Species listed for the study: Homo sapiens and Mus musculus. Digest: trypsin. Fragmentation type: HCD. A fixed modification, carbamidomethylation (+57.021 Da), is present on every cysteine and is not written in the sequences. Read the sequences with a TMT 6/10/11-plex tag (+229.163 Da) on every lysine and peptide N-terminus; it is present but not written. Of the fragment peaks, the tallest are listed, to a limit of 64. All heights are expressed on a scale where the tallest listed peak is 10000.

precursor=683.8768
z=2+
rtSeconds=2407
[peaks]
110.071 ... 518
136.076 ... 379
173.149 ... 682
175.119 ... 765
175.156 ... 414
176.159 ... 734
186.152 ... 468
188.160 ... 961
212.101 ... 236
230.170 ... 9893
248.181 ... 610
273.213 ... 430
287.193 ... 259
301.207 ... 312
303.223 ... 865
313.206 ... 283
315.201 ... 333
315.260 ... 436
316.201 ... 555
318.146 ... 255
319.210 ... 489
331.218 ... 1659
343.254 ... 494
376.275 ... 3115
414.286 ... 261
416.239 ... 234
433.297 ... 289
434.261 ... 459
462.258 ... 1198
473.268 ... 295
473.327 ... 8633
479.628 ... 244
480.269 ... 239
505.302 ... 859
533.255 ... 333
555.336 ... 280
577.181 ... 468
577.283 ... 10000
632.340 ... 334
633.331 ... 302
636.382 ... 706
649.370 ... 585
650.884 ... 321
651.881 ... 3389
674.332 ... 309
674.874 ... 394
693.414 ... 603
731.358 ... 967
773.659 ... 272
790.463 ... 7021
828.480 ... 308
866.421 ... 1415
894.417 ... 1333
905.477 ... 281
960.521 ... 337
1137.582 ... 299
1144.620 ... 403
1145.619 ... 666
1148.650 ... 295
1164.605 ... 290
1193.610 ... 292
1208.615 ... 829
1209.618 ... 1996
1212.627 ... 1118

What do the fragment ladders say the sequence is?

The 2+ precursor at m/z 683.8768 corresponds to a neutral mass of 1365.739 Da.

y series (read from the C-terminus; start 19.018, water plus a proton):
y1 376.275: +357.257 = K(+229.16)
y2 473.327: +97.052 = P
y3 636.382: +163.055 = Y
y4 693.414: +57.032 = G
y5 790.463: +97.049 = P
y6 905.477: +115.014 = D
Step from the last y ion to MH+: 461.27 = possibly M + T, after taking off the terminal +229.16

b series, reading in from the N-terminus, initial value a proton (1.007):
b1 331.218: +330.211 = T with the terminal +229.16
b2 462.258: +131.040 = M
b3 577.283: +115.025 = D
b4 674.332: +97.049 = P
b5 731.358: +57.026 = G
b6 894.417: +163.059 = Y
Difference between MH+ less water and the last b ion: 454.32 = possibly K(+229.16) + P

Assigned peptide TMDPGYPK, theoretical mass 1365.737 Da.

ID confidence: almost certain, 99%
Peaks accounted for:
136.08,imm. Y
230.17,whole tag
303.22,a1
318.15,internal-PGY
331.22,b1
376.28,y1
434.26,a2
462.26,b2
473.33,y2
577.28,b3
636.38,y3
674.33,b4
674.87,parent-18^2+
693.41,y4
731.36,b5
790.46,y5
866.42,a6
894.42,b6
905.48,y6